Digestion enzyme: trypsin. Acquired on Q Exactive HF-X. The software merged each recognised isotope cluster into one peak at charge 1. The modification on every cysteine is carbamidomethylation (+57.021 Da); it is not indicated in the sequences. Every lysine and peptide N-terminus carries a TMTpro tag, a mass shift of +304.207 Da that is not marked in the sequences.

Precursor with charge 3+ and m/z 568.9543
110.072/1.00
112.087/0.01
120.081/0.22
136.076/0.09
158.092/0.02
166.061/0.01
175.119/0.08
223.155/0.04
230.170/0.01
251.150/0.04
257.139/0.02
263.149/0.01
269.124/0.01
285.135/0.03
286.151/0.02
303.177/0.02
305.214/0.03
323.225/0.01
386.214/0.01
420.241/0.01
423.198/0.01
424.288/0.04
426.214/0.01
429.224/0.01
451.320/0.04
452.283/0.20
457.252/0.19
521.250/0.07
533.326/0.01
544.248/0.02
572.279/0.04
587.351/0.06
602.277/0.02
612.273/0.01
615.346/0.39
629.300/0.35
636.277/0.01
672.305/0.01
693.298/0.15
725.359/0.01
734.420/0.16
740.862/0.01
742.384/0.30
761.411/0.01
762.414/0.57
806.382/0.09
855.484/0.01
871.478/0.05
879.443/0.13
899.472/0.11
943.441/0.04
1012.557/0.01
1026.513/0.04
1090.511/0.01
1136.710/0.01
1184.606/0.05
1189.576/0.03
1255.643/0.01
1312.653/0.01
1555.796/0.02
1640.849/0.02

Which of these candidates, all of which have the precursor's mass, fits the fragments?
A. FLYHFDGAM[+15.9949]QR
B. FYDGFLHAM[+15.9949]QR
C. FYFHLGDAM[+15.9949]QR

Answer: C
b and y ions matched in the spectrum: 8 for A, 8 for B and 15 for C.

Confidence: 99%
Fragment matches: 110.072 -> immonium H | 112.087 -> immonium R-NH3 | 120.081 -> immonium F | 136.076 -> immonium Y | 158.092 -> y1-NH3+ | 175.119 -> y1+ | 223.155 -> int. HL-CO | 251.150 -> int. HL | 257.139 -> int. FH-CO | 285.135 -> int. FH | 286.151 -> y2-NH3+ | 303.177 -> y2+ | 305.214 -> tag ion | 386.214 -> y3-CH4SO+ | 423.198 -> int. HLGD | 424.288 -> a1+ | 452.283 -> b1+ | 457.252 -> y4-CH4SO+ | 521.250 -> y4+ | 572.279 -> y5-CH4SO+ | 587.351 -> a2+ | 615.346 -> b2+ | 629.300 -> y6-CH4SO+ | 636.277 -> y5+ | 693.298 -> y6+ | 734.420 -> a3+ | 742.384 -> y7-CH4SO+ | 762.414 -> b3+ | 806.382 -> y7+ | 871.478 -> a4+ | 879.443 -> y8-CH4SO+ | 899.472 -> b4+ | 943.441 -> y8+ | 1012.557 -> b5+ | 1026.513 -> y9-CH4SO+ | 1090.511 -> y9+ | 1184.606 -> b7+ | 1189.576 -> y10-CH4SO+ | 1255.643 -> b8+